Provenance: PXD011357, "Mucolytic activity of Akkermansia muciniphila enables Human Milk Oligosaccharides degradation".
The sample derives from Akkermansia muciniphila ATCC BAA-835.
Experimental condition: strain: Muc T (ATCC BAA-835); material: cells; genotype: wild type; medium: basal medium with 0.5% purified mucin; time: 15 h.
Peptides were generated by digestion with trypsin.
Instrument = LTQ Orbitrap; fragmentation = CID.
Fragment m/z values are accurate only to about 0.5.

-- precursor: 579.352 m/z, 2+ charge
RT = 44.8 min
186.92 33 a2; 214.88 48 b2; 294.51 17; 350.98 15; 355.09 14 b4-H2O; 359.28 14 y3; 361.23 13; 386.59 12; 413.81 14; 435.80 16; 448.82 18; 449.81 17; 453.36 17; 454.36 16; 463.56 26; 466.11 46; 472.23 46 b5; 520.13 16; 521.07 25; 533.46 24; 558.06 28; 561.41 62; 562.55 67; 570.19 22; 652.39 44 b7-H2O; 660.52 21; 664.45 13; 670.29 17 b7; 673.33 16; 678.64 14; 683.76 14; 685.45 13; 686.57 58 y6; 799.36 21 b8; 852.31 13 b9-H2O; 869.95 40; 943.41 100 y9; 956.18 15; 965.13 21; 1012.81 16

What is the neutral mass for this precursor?
Computed: 1156.689 Da. Method: (m/z − 1.00728) × 2.

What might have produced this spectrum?
TIASVVVEALR
How sure: high, 98%

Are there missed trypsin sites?
None present.